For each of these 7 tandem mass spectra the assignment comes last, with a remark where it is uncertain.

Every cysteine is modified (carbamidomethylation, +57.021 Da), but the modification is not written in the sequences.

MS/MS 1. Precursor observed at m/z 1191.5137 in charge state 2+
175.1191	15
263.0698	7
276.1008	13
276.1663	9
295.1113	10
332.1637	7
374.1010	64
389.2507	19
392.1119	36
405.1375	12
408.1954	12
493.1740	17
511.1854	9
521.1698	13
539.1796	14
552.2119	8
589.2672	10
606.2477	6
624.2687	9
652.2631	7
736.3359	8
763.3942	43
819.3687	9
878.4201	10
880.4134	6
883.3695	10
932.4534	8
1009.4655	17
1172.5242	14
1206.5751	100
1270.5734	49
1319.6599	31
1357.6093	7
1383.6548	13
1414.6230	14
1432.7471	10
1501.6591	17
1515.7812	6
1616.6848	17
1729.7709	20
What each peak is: b3-H2O at 374.1010, y7 at 763.3942, b3 at 392.1119, y16 at 1729.7709, y3 at 389.2507, y14 at 1501.6591, y15 at 1616.6848, y9 at 1009.4655, y1 at 175.1191, y13 at 1414.6230, y10 at 1172.5242, b4 at 539.1796, b4-H2O at 521.1698, internal M(+15.99)FI at 408.1954, y8 at 878.4201, internal M(+15.99)F at 295.1113, a5 at 624.2687, a4 at 511.1854, y2 at 276.1663, y12 at 1357.6093, b5 at 652.2631, internal DM(+15.99) at 263.0698
Hits:
* EDM(+15.99)FILDSGGQYMDGTTDITR with an M+1 precursor | 99%
Mods: oxidation on M3

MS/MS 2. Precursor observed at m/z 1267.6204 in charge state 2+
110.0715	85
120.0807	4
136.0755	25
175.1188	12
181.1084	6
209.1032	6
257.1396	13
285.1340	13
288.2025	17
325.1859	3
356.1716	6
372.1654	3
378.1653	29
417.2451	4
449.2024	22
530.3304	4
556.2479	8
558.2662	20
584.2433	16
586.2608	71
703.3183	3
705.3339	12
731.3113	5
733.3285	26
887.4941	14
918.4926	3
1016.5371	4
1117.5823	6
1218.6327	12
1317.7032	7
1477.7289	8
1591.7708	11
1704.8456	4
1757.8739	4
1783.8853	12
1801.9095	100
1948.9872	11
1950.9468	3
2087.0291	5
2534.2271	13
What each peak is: y16 at 1801.9095, H immonium at 110.0715, b5 at 586.2608, b3 at 378.1653, b6 at 733.3285, Y immonium at 136.0755, b4 at 449.2024, a5 at 558.2662, y2 at 288.2025, y8 at 887.4941, precursor at 2534.2271, internal HF at 285.1340, internal HF-CO at 257.1396, y11 at 1218.6327, y16-H2O at 1783.8853, y1 at 175.1188, a6 at 705.3339, y17 at 1948.9872, y14 at 1591.7708, y13 at 1477.7289, y12 at 1317.7032, y10 at 1117.5823, internal AH-CO at 181.1084, internal AHF at 356.1716, internal AH at 209.1032, y9 at 1016.5371, y15 at 1704.8456, y3 at 417.2451, F immonium at 120.0807, y4 at 530.3304, internal YAH at 372.1654, internal PIN at 325.1859
Hits:
* (+27.99)-SVYAHFPINCVTTEGNSVIEIR | 90%
Mods: formylation on the N-terminus

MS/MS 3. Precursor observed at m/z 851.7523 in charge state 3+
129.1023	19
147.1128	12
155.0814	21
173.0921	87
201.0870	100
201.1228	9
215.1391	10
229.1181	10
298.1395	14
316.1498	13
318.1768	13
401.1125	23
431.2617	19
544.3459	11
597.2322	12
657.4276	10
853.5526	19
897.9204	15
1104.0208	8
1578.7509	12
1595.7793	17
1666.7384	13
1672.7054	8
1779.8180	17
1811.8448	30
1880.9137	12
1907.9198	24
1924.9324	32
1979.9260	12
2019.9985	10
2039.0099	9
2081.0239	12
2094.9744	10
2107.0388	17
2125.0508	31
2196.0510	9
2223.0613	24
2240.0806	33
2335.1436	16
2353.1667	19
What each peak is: b2 at 201.0870, a2 at 173.0921, y20 at 2240.0806, y17 at 1924.9324, y19 at 2125.0508, y16 at 1811.8448, y20-NH3 at 2223.0613, y17-NH3 at 1907.9198, y21 at 2353.1667, y4 at 431.2617, y1-H2O at 129.1023, y8 at 853.5526, y14 at 1595.7793, y19-H2O at 2107.0388, y21-H2O at 2335.1436, y16-NH3^2 at 897.9204, internal LDS-H2O at 298.1395, internal LDS at 316.1498, y3 at 318.1768, y14-NH3 at 1578.7509, y1 at 147.1128, y5 at 544.3459, internal LD at 229.1181, y18-H2O at 2019.9985, y6 at 657.4276, internal LT at 215.1391, internal SL at 201.1228
Hits:
* AELDSLLTDETLSNCPVLILGNK, carrying a calcium ion in place of two protons (+37.947 Da) at an undetermined site | 90%

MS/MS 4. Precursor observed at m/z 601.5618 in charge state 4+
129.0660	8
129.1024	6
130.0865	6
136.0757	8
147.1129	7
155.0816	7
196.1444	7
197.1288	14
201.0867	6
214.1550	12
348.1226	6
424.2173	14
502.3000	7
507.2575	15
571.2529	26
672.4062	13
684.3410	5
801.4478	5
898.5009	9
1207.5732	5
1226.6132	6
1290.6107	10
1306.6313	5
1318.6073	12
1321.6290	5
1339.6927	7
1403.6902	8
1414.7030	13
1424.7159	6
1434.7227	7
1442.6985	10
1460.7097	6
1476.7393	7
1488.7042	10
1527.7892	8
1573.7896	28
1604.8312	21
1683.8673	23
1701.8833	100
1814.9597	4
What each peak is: none
Hits: unassigned

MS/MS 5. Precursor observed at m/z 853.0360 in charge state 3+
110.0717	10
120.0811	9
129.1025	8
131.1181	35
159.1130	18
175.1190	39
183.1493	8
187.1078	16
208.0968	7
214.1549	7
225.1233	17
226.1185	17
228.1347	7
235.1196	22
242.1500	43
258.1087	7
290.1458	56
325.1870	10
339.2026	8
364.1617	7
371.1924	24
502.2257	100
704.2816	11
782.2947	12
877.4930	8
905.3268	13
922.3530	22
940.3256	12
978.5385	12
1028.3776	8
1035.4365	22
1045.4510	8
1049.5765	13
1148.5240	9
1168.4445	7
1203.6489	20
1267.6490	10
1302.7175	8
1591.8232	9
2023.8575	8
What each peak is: y4 at 502.2257, y2 at 290.1458, b2 at 242.1500, y1 at 175.1190, b3 at 371.1924, y7 at 922.3530, y8 at 1035.4365, internal PH at 235.1196, b2-NH3 at 225.1233, y7-NH3 at 905.3268, y6 at 704.2816, H immonium at 110.0717, y9 at 1148.5240, y17-CH4SO at 2023.8575, a2 at 214.1549, internal PHE at 364.1617, internal QE at 258.1087
Hits:
* LQEVPHEGPM(+15.99)CDLLW(+31.99)SDPDDR | 40%

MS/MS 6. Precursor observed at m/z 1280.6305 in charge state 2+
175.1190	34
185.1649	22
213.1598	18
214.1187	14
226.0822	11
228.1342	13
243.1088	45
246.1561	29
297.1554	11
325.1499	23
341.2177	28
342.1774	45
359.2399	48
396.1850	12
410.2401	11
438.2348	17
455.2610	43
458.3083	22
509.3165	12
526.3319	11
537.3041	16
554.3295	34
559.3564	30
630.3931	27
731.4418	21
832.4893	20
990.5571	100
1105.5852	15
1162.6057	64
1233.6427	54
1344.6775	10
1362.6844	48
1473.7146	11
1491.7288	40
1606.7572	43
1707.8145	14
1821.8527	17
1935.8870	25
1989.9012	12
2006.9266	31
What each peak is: y10 at 990.5571, y12 at 1162.6057, y13 at 1233.6427, y3 at 359.2399, y14 at 1362.6844, internal QN at 243.1088, internal VQN at 342.1774, b4 at 455.2610, y16 at 1606.7572, y15 at 1491.7288, b5 at 554.3295, y1 at 175.1190, y20 at 2006.9266, y5 at 559.3564, y2 at 246.1561, b3 at 341.2177, y6 at 630.3931, y19 at 1935.8870, y4 at 458.3083, a2 at 185.1649, y7 at 731.4418, y8 at 832.4893, b2 at 213.1598, b4-NH3 at 438.2348, y18 at 1821.8527, b5-NH3 at 537.3041, y11 at 1105.5852, internal NV at 214.1187, y17 at 1707.8145, internal VQ at 228.1342, y20-NH3 at 1989.9012, a5 at 526.3319, y15-H2O at 1473.7146, y14-H2O at 1344.6775
Hits:
* LVQNVANNTN(+0.98)EEAGDGTTTATVLAR | 99%
Mods: deamidation on N10

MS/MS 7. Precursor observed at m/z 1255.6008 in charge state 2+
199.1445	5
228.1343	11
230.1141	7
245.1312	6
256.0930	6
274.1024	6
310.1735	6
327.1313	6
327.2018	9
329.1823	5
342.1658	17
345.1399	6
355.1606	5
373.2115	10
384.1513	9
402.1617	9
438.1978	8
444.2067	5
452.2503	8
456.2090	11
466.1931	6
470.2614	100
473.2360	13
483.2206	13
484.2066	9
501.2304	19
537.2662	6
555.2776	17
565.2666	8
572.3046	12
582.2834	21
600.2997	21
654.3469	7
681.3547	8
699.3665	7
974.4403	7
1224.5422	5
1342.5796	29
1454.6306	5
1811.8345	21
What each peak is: y4 at 470.2614, b6-H2O at 582.2834, y16 at 1811.8345, b6 at 600.2997, b5 at 501.2304, a5 at 473.2360, b5-H2O at 483.2206, a6 at 572.3046, internal QV at 228.1343, y3 at 373.2115, b4 at 402.1617, b4-H2O at 384.1513, internal QVV at 327.2018, b5-NH3 at 484.2066, y4-H2O at 452.2503, b7-H2O at 681.3547, internal QDPP at 438.1978, y9 at 974.4403, internal TQ at 230.1141, b7 at 699.3665, internal N(+0.98)TQ at 345.1399, b3 at 274.1024, b3-H2O at 256.0930, internal N(+0.98)TQ-H2O at 327.1313, internal N(+0.98)TQV at 444.2067, internal VV at 199.1445, internal TQV at 329.1823, y11 at 1224.5422, y13 at 1454.6306
Hits:
* GN(+0.98)TQVVVPFLTESYSSSQDPPEK | 85%
Mods: deamidation on N2

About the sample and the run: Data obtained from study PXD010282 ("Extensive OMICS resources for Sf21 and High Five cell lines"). The study covers Spodoptera frugiperda and Trichoplusia ni. Digestion: trypsin. Peaks come from MaxQuant's processed lists, in which most multiply charged fragments are given as 1+.